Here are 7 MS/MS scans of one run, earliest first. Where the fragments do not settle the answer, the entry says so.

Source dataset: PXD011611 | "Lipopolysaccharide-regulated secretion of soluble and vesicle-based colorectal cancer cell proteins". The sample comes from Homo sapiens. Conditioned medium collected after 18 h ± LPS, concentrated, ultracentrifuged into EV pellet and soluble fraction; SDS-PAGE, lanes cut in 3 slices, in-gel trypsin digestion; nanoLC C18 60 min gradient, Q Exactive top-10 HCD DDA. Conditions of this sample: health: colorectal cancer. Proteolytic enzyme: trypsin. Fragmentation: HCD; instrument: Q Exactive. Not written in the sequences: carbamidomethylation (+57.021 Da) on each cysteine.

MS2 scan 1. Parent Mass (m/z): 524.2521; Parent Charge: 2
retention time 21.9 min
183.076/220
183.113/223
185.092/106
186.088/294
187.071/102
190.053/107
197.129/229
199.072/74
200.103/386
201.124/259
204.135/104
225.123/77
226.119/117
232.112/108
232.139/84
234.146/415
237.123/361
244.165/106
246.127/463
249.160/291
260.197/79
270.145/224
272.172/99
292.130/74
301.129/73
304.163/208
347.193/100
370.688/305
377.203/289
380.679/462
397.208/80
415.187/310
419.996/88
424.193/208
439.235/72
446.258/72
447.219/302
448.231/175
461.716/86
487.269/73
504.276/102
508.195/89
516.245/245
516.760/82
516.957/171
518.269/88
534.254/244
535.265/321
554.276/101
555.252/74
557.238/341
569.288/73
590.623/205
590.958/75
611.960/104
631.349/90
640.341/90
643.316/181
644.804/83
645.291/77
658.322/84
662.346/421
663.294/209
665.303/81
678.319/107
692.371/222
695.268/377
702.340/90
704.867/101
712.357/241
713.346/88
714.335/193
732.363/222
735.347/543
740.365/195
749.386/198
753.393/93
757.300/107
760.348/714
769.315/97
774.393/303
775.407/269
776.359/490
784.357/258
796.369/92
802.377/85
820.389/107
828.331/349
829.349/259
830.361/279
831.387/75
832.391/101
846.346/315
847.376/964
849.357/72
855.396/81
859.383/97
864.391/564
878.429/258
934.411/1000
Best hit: ISSPT[Formyl]ETER (90%)
PTMs: formylation on T5; Molecular formula: C42H70N12O19; Matched intensity: 27%; Backbone bonds with an ion: 6 of 8; Protein's organism: Homo sapiens
Identified fragments: 304.163 -> y2 +ER, 534.254 -> y4 +ET, 663.294 -> y5 +T[Formyl], 760.348 -> y6 +P, 380.679 -> y6(2+), 847.376 -> y7 +S, 424.193 -> y7(2+), 934.411 -> y8 +S, 201.124 -> b2 +IS, 516.245 -> y4-18, 645.291 -> y5-18, 830.361 -> y7-17, 415.187 -> y7-18(2+), 183.113 -> b2-18, 270.145 -> b3-18

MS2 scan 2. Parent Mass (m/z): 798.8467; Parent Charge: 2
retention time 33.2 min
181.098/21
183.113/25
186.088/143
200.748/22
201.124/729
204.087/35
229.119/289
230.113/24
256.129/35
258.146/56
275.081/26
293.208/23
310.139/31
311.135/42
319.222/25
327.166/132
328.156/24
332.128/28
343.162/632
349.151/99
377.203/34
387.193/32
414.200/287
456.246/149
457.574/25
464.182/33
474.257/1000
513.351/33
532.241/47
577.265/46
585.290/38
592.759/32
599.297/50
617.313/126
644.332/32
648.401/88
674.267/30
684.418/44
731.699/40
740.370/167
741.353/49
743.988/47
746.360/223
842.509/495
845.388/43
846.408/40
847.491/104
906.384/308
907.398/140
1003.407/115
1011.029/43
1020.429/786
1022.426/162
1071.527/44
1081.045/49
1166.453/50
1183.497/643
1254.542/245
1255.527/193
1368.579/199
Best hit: DINAYNCEE[Methyl]PTEK (85%); DINAYNCE[Methyl]EPTEK (5%)
PTMs: methylation on E9; Molecular formula: C66H101N17O27S; Matched intensity: 70%; Backbone bonds with an ion: 9 of 12; Protein's organism: Homo sapiens
Identified fragments (top candidate): 377.203 -> y3 +TEK, 474.257 -> y4 +P, 617.313 -> y5 +E[Methyl], 746.360 -> y6 +E, 906.384 -> y7 +C, 1020.429 -> y8 +N, 1183.497 -> y9 +Y, 1254.542 -> y10 +A, 1368.579 -> y11 +N, 229.119 -> b2 +DI, 343.162 -> b3 +N, 414.200 -> b4 +A, 577.265 -> b5 +Y, 258.146 -> y2-18, 456.246 -> y4-18, 1003.407 -> y8-17, 201.124 -> a2, 186.088 -> int(NA), 275.081 -> int(NC), 349.151 -> int(NAY)

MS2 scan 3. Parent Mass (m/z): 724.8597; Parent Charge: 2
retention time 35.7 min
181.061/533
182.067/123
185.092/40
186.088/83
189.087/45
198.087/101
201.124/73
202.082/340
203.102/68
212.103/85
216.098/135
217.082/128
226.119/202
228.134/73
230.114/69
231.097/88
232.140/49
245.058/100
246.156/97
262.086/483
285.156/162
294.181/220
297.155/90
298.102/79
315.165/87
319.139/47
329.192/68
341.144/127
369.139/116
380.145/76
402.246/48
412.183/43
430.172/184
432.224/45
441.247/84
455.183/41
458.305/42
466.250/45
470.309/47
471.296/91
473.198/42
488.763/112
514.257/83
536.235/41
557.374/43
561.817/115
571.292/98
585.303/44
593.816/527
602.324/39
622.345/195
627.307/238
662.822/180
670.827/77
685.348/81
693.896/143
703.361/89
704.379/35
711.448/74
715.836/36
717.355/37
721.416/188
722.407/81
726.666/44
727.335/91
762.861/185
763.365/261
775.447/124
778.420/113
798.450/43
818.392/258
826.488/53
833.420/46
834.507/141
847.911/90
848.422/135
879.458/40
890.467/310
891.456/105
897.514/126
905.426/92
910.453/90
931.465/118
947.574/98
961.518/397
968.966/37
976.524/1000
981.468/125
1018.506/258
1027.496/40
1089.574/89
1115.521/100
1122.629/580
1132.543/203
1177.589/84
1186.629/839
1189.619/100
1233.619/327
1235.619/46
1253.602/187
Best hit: SQGGE[Methyl]PTYNVAVGR (40%)
Identified fragments: 232.140 -> y2 +GR, 402.246 -> y4 +AV, 778.420 -> y7 +YNV, 879.458 -> y8 +T, 976.524 -> y9 +P, 488.763 -> y9(2+), 1233.619 -> y12 +GGE[Methyl], 216.098 -> b2 +SQ, 473.198 -> b5 +GGE[Methyl], 198.087 -> b2-18, 455.183 -> b5-18

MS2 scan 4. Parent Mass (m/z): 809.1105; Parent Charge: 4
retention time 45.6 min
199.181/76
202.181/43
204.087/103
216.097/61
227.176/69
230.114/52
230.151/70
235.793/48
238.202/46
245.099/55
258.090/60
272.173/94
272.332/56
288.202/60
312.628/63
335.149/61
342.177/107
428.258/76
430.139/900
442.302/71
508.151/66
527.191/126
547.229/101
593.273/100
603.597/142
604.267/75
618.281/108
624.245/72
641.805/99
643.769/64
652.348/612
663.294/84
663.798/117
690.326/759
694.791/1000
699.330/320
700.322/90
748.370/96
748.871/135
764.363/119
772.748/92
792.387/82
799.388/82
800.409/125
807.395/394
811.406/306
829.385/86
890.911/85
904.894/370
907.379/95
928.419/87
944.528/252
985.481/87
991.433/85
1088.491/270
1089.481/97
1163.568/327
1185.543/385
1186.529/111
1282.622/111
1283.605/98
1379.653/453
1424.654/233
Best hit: TKLVGFQDM[Oxidation]ECVPCGDPPPPYEPHCASK via the M+1 peak (90%)
PTMs: oxidation on M9; Molecular formula: C139H210N36O45S4; Matched intensity: 43%; Backbone bonds with an ion: 10 of 27; Protein's organism: Homo sapiens
Identified fragments: 699.330 -> y6, 991.433 -> y8 +YE, 1088.491 -> y9 +P, 1185.543 -> y10 +P, 593.273 -> y10(2+), 641.805 -> y11(2+) +P, 1379.653 -> y12 +P, 690.326 -> y12(2+), 904.894 -> y16(2+), 603.597 -> y16(3+), 230.151 -> b2 +TK, 442.302 -> b4 +LV, 663.294 -> b11(2+), 1424.654 -> b12 +V, 430.139 -> int(PCGD), 527.191 -> int(PCGDP), 624.245 -> int(PCGDPP), 663.798 -> b11(2+) 13C

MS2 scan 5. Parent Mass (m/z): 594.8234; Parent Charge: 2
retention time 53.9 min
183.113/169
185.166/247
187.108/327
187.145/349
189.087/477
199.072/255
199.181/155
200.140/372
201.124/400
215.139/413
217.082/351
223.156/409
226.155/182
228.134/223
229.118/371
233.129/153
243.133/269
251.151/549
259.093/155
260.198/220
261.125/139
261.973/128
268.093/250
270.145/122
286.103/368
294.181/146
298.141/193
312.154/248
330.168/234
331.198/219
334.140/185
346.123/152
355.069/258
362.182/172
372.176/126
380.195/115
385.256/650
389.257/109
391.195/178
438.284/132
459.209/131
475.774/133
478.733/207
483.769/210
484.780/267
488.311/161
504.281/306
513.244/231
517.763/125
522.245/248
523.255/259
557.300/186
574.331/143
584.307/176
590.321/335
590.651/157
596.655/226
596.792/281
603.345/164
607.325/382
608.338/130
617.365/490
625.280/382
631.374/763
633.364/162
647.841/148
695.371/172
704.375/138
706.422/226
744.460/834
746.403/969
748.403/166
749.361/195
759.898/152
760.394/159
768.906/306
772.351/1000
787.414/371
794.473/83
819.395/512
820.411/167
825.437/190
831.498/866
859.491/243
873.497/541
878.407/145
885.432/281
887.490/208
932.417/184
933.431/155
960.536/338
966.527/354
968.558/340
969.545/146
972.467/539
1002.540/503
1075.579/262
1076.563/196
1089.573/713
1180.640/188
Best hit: VSEEIE[Methyl]DIIK (35%); IDTIEIITDR (20%)
Identified fragments (top candidate): 260.198 -> y2 +IK, 488.311 -> y4 +DI, 631.374 -> y5 +E[Methyl], 744.460 -> y6 +I, 873.497 -> y7 +E, 1002.540 -> y8 +E, 1089.573 -> y9 +S, 187.108 -> b2 +VS, 298.141 -> b3-18

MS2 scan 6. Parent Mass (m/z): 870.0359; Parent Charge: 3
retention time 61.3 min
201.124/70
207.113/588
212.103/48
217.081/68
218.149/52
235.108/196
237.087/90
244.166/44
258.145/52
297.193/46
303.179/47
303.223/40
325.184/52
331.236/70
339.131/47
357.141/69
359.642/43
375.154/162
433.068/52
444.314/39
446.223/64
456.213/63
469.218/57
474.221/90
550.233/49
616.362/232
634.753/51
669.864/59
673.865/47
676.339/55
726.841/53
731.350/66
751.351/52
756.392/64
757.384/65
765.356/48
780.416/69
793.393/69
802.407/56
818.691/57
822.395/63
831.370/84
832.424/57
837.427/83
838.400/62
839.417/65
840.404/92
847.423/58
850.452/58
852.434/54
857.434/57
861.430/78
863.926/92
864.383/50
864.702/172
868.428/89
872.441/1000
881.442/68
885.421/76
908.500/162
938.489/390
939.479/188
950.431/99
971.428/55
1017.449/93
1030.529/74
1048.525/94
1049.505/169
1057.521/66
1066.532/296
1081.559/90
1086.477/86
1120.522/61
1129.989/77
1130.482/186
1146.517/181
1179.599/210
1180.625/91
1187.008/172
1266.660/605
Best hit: SFNSDDFDYEELKNGDYVFM[Oxidation]R via the M+1 peak (80%)
Identified fragments: 469.218 -> y3 +FM[Oxidation]R, 731.350 -> y5 +YV, 1017.449 -> y8 +NGD, 840.404 -> y13(2+), 971.428 -> y15(2+) +FD, 1086.477 -> y17(2+) +DD, 1129.989 -> y18(2+) +S, 1187.008 -> y19(2+) +N, 235.108 -> b2 +SF, 831.370 -> y13-18(2+), 207.113 -> a2, 1130.482 -> y18(2+) 13C

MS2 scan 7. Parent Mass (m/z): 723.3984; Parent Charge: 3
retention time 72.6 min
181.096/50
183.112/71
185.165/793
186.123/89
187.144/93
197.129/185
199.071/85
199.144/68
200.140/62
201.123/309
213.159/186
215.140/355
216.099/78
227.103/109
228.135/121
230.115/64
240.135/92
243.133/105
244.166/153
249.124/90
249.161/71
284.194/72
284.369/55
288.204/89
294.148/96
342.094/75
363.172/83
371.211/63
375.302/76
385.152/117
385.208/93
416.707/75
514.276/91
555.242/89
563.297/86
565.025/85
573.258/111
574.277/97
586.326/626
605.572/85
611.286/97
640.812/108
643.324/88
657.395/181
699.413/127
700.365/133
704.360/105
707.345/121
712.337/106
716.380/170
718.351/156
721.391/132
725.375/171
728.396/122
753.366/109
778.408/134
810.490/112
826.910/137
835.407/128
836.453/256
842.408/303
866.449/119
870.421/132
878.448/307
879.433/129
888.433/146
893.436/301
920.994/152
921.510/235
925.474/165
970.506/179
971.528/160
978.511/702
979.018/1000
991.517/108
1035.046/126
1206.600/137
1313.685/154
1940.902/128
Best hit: VIDGLE[Methyl]TLDELEKLPVNEK (35%)
Identified fragments: 586.326 -> y5, 699.413 -> y6 +L, 1313.685 -> y11, 920.994 -> y16(2+), 978.511 -> y17(2+) +D, 1035.046 -> y18(2+) +I, 213.159 -> b2 +VI, 385.208 -> b4 +DG, 970.506 -> b9, 185.165 -> a2, 979.018 -> y17(2+) 13C